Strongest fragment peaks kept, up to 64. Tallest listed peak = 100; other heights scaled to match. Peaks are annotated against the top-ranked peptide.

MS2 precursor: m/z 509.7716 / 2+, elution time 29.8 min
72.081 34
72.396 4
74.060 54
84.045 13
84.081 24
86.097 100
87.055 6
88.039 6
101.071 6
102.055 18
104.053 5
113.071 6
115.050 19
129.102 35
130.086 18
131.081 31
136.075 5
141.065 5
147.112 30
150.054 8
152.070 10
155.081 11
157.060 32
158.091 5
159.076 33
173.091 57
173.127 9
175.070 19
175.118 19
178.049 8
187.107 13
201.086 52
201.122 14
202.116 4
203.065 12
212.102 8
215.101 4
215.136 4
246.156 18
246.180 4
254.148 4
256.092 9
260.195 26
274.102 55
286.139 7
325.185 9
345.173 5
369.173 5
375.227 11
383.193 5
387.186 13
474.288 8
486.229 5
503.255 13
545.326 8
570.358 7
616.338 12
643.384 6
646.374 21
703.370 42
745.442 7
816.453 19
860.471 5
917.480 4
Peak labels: y1 +K = 147.112, y2 +L = 260.195, y4 +VD = 474.288, y5 +A = 545.326, y6 +T = 646.374, y7 +V = 745.442, y8 +D = 860.471, y9 +G = 917.480, b2 +TG = 159.076, b3 +D = 274.102, y1-H2O = 129.102, y1-NH3 = 130.086, b2-H2O = 141.065, b3-H2O = 256.092, a1 = 74.060, a2 = 131.081, internal-TA-H2O = 155.081, internal-TA = 173.091, internal-VT-CO = 173.127, internal-DV-CO = 187.107, internal-VT = 201.122, internal-DV = 215.101, internal-AVD = 286.139, internal-DVTA = 387.186, immonium V = 72.081, immonium K-NH3 = 84.081, immonium L/I = 86.097, immonium D = 88.039
Plausible peptides:
1. TGDVTAVDLK, 99%
Formula: C43H75N11O17; Share of listed intensity explained: 60%; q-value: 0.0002; Protein: Thioredoxin reductase (trxB, A0A0K2G8Z8); Position in protein: 77-86; Organism: Nitrospira moscoviensis; Measured neutral mass: 1017.529 Da

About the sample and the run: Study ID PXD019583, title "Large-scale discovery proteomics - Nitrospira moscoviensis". This one is from Nitrospira moscoviensis. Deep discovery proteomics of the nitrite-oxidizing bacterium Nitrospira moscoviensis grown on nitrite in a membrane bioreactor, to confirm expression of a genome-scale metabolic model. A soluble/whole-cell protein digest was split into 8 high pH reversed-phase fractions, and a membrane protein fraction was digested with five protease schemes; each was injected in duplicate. Recorded for this sample: run type: fraction series; strain: M-1; genome: NZ_CP011801.1; material: cells; medium: NOB mineral salts medium with nitrite; setting: membrane bioreactor, steady state; extract: soluble protein fraction, high pH reversed-phase fractionated; fraction: high pH fraction 2. Digest: trypsin. The data come from Q Exactive.